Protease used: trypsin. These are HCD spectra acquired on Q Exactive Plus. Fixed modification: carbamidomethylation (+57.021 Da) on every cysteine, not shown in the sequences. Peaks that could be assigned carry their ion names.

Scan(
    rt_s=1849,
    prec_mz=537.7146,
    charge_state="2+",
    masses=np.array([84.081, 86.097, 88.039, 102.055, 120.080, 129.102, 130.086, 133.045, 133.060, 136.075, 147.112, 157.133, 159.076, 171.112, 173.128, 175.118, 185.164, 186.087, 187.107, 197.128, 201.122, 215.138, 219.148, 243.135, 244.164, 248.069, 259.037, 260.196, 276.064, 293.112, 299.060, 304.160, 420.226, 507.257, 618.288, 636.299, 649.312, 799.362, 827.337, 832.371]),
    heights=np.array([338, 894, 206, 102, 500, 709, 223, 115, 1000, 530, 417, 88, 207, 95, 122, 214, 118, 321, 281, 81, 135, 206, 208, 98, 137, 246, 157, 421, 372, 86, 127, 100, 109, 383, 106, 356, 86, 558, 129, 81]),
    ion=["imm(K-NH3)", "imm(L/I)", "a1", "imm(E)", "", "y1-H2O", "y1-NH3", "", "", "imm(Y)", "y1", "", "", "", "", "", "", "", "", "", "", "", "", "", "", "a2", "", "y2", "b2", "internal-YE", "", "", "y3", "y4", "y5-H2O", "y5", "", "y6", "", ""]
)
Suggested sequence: DCYESCLK (confidence 0.99)
Modifications: only the fixed ones
Formula: C43H67N11O17S2
Calculated mass: 1073.4158 Da
Precursor error: -1.1 ppm
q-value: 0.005